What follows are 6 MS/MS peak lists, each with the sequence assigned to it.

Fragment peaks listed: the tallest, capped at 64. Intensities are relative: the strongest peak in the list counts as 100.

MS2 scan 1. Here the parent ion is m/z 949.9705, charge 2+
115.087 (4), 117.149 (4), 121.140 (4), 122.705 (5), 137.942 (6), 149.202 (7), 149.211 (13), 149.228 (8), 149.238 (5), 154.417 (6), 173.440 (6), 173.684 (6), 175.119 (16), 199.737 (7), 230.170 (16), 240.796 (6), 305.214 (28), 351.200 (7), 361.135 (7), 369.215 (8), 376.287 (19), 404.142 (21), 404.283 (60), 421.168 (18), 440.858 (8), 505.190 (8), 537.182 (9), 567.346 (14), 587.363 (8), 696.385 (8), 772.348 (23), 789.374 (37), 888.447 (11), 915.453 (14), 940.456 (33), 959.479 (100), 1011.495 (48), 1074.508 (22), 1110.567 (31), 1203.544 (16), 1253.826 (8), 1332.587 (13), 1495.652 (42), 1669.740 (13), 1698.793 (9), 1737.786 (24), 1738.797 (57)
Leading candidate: [+304.2071]-VYEEDAVPGLTPC[+45.9877]R
Confidence: 0.90
Organism: Mus musculus
Marked peaks:
m/z 175.119: y1
m/z 305.214: cleaved tag
m/z 369.215: int PGLT
m/z 376.287: a1
m/z 404.142: y3-17
m/z 404.283: b1
m/z 421.168: y3
m/z 505.190: y4-17
m/z 537.182: int YEED
m/z 567.346: b2
m/z 696.385: b3
m/z 772.348: y7-17
m/z 789.374: y7
m/z 888.447: y8
m/z 940.456: b5
m/z 959.479: y9
m/z 1011.495: b6
m/z 1074.508: y10
m/z 1110.567: b7
m/z 1203.544: y11
m/z 1332.587: y12
m/z 1495.652: y13

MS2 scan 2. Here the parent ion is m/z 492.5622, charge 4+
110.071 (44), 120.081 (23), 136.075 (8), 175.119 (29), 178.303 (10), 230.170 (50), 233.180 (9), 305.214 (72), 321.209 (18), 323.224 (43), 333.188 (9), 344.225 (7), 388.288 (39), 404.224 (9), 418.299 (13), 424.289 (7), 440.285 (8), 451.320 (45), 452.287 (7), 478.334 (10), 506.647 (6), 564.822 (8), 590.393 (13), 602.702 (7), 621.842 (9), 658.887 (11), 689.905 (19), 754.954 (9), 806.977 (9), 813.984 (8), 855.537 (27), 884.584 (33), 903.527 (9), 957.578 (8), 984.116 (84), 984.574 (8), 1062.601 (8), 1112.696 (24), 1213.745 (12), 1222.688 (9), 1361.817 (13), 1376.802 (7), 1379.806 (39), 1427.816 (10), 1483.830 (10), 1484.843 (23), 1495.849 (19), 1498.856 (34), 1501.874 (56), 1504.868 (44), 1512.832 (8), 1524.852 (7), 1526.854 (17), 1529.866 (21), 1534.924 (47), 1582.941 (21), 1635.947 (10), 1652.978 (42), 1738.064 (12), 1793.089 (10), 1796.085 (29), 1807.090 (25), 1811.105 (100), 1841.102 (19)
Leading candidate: (+304.21)-FK(+304.21)VETFRK(+304.21)
Confidence: 0.90
Formula: C74[13C]21H154N16[15N]6O21
Calculated monoisotopic mass: 1966.2186 Da
Organism: Mus musculus
Marked peaks:
m/z 120.081: F immonium
m/z 305.214: cleaved tag
m/z 424.289: a1
m/z 451.320: y1
m/z 452.287: b1
m/z 590.393: y2-17
m/z 855.537: y4
m/z 884.584: b2
m/z 984.116: p^2
m/z 984.574: y5
m/z 1112.696: b4
m/z 1213.745: b5

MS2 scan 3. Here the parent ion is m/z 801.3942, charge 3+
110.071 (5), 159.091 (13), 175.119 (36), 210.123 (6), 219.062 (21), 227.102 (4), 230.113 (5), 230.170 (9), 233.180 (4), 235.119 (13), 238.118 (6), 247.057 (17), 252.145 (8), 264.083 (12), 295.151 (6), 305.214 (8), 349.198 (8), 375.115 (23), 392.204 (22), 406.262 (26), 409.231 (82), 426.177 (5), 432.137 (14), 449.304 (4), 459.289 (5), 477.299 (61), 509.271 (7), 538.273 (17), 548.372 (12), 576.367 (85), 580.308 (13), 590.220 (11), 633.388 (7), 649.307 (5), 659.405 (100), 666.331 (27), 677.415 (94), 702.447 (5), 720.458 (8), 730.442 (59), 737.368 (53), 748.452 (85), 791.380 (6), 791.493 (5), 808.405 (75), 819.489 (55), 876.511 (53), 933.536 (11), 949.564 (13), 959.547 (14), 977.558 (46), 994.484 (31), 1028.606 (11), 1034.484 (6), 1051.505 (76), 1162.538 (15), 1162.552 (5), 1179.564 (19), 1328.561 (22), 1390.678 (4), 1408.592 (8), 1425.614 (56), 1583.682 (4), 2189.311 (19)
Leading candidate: [+304.2071]-TAVTAAGTPC[+45.9877]QGWAAQEPHR
Confidence: 0.90
Organism: Mus musculus
Marked peaks:
m/z 110.071: H immonium
m/z 159.091: W immonium
m/z 175.119: y1
m/z 219.062: int PC[+45.9877]-28
m/z 227.102: int EP
m/z 230.113: int AGT
m/z 235.119: int PH
m/z 247.057: int PC[+45.9877]
m/z 295.151: y2-17
m/z 305.214: cleaved tag
m/z 375.115: int PC[+45.9877]Q
m/z 392.204: y3-17
m/z 406.262: b1
m/z 409.231: y3
m/z 432.137: int PC[+45.9877]QG
m/z 449.304: a2
m/z 459.289: b2-18
m/z 477.299: b2
m/z 538.273: y4
m/z 548.372: a3
m/z 576.367: b3
m/z 649.307: y5-17
m/z 659.405: b4-18
m/z 666.331: y5
m/z 677.415: b4
m/z 720.458: a5
m/z 730.442: b5-18
m/z 737.368: y6
m/z 748.452: b5
m/z 791.380: y7-17
m/z 791.493: a6
m/z 808.405: y7
m/z 819.489: b6
m/z 876.511: b7
m/z 949.564: a8
m/z 959.547: b8-18
m/z 977.558: b8
m/z 994.484: y8
m/z 1034.484: y9-17
m/z 1051.505: y9
m/z 1162.538: y10-17
m/z 1179.564: y10
m/z 1328.561: y11
m/z 1390.678: b12-18
m/z 1408.592: y12-17
m/z 1425.614: y12
m/z 1583.682: y14

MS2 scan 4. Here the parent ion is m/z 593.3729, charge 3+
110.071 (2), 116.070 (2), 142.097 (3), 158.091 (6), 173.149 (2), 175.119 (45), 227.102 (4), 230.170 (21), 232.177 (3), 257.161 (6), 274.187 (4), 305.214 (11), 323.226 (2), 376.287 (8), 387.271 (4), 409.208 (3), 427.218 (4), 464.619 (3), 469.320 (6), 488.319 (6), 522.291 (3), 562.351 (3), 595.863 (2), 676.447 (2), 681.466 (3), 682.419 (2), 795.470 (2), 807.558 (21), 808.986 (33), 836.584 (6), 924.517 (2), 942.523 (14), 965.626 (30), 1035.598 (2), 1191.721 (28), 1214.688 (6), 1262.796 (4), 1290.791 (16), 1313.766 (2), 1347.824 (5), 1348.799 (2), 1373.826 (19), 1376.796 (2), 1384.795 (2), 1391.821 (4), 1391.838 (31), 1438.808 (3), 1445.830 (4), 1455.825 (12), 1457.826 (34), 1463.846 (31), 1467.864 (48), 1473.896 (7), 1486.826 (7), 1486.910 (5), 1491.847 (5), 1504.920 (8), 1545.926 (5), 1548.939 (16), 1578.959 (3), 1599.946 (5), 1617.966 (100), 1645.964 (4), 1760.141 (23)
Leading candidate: (+304.21)-VK(+304.21)EPEVTIVR
Confidence: 0.99
Formula: C68[13C]14H142N16[15N]4O22
Calculated monoisotopic mass: 1777.0959 Da
Organism: Mus musculus
Marked peaks:
m/z 158.091: y1-17
m/z 175.119: y1
m/z 257.161: y2-17
m/z 274.187: y2
m/z 305.214: cleaved tag
m/z 376.287: a1
m/z 387.271: y3
m/z 427.218: int PEVT
m/z 488.319: y4
m/z 795.470: y7-18
m/z 836.584: b2
m/z 924.517: y8-18
m/z 942.523: y8
m/z 965.626: b3
m/z 1191.721: b5
m/z 1262.796: a6
m/z 1290.791: b6
m/z 1373.826: b7-18
m/z 1391.838: b7
m/z 1486.910: b8-18
m/z 1504.920: b8

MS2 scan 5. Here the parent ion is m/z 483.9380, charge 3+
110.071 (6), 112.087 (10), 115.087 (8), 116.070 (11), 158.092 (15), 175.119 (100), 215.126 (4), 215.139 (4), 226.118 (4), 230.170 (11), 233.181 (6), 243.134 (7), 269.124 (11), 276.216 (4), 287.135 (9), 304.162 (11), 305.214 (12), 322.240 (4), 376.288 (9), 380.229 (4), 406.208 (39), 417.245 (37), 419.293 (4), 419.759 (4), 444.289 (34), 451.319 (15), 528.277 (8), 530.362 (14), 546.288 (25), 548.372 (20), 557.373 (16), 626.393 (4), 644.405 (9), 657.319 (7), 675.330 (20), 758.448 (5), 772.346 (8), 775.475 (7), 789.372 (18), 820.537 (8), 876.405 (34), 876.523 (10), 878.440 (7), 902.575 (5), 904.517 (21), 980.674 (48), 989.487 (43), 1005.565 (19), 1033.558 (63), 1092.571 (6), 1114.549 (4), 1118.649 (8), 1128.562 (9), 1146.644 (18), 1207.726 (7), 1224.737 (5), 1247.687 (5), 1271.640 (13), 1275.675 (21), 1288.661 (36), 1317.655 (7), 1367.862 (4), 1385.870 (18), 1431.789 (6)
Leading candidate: (+304.21)-RLSNEELER
Confidence: 0.99
Formula: C54[13C]7H105N17[15N]2O21
Calculated monoisotopic mass: 1448.7908 Da
Organism: Mus musculus
Marked peaks:
m/z 112.087: R-17 immonium
m/z 158.092: y1-17
m/z 175.119: y1
m/z 215.139: int EL-28
m/z 243.134: int EL
m/z 287.135: y2-17
m/z 304.162: y2
m/z 305.214: cleaved tag
m/z 417.245: y3
m/z 528.277: y4-18
m/z 546.288: y4
m/z 557.373: b2-17
m/z 644.405: b3-17
m/z 657.319: y5-18
m/z 675.330: y5
m/z 758.448: b4-17
m/z 772.346: y6-17
m/z 775.475: b4
m/z 789.372: y6
m/z 876.405: y7
m/z 876.523: a5
m/z 904.517: b5
m/z 989.487: y8
m/z 1005.565: a6
m/z 1033.558: b6
m/z 1118.649: a7
m/z 1146.644: b7
m/z 1247.687: a8
m/z 1275.675: b8

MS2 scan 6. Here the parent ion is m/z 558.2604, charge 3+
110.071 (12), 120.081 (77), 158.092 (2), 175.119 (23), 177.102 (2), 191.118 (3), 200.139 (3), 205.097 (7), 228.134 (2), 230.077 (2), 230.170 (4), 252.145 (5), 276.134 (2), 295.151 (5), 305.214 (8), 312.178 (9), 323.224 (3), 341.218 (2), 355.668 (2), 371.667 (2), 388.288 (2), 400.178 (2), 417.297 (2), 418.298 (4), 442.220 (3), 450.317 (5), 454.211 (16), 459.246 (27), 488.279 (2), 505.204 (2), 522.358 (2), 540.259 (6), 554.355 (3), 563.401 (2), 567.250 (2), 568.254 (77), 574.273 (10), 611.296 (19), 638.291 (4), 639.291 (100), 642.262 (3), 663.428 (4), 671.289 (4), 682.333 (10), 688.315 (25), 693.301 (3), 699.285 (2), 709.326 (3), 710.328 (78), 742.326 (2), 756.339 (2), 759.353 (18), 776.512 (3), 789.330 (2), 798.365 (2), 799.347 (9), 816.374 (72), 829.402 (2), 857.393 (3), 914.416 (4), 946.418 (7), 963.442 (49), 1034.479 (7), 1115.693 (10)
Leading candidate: [+304.2071]-C[+45.9877]NAAFGANDFHR
Confidence: 0.90
Organism: Mus musculus
Marked peaks:
m/z 110.071: H immonium
m/z 120.081: F immonium
m/z 158.092: y1-17
m/z 175.119: y1
m/z 177.102: int FG-28
m/z 205.097: int FG
m/z 230.077: int ND
m/z 276.134: int AFG
m/z 295.151: y2-17
m/z 305.214: cleaved tag
m/z 312.178: y2
m/z 371.667: y6-17^2
m/z 400.178: y7-17^2
m/z 442.220: y3-17
m/z 454.211: b1
m/z 459.246: y3
m/z 540.259: a2
m/z 568.254: b2
m/z 574.273: y4
m/z 611.296: a3
m/z 639.291: b3
m/z 671.289: y5-17
m/z 682.333: a4
m/z 688.315: y5
m/z 693.301: b4-17
m/z 710.328: b4
m/z 742.326: y6-17
m/z 759.353: y6
m/z 798.365: y7-18
m/z 799.347: y7-17
m/z 816.374: y7
m/z 829.402: a5
m/z 857.393: b5
m/z 914.416: b6
m/z 946.418: y8-17
m/z 963.442: y8
m/z 1034.479: y9

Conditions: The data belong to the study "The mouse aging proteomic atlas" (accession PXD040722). Organism of origin: Mus musculus. Digest: trypsin. Tandem mass spectra were obtained on Orbitrap Fusion Lumos.